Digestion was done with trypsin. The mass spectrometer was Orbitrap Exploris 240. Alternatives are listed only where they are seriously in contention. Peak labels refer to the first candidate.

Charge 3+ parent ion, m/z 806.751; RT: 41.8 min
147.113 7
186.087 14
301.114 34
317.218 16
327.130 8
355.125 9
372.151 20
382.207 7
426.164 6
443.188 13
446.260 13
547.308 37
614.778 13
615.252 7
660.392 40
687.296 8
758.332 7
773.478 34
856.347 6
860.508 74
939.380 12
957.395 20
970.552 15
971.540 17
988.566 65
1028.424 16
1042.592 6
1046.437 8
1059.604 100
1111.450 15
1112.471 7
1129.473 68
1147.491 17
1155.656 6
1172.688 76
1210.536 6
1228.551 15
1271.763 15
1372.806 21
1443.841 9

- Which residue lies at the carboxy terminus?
  K = lysine.

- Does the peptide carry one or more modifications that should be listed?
  Negative.

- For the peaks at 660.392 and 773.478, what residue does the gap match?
  A difference of 113.086 is observed; it matches leucine or isoleucine (L/I), residue mass 113.084.

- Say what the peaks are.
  [(147.113, "y1 +K"), (317.218, "y3 +GL"), (446.260, "y4 +E"), (547.308, "y5 +T"), (660.392, "y6 +I"), (773.478, "y7 +I"), (860.508, "y8 +S"), (988.566, "y9 +Q"), (1059.604, "y10 +A"), (1172.688, "y11 +L"), (1271.763, "y12 +V"), (1372.806, "y13 +T"), (1443.841, "y14 +A"), (186.087, "b2 +AN"), (301.114, "b3 +D"), (372.151, "b4 +A"), (443.188, "b5 +A"), (1046.437, "b12"), (1147.491, "b13 +T"), (970.552, "y9-H2O"), (971.540, "y9-NH3"), (1155.656, "y11-NH3"), (355.125, "b4-NH3"), (426.164, "b5-NH3"), (856.347, "b10-H2O"), (957.395, "b11-H2O"), (1028.424, "b12-H2O"), (1129.473, "b13-H2O"), (1228.551, "b14-H2O")]

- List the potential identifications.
  * ANDAAGDGTTTATVLAQSIITEGLK (confident, 99%)

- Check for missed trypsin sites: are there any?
  No missed cleavages.

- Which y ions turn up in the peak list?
  y1, y3, y4, y5, y6, y7, y8, y9, y10, y11, y12, y13 and y14.

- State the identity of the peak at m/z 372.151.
  m/z 372.151 represents b4, namely the first 4 residues (ANDA), charge 1+.

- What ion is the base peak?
  You are looking at y10 at m/z 1059.604, which corresponds to the last 10 residues (AQSIITEGLK), charge 1+.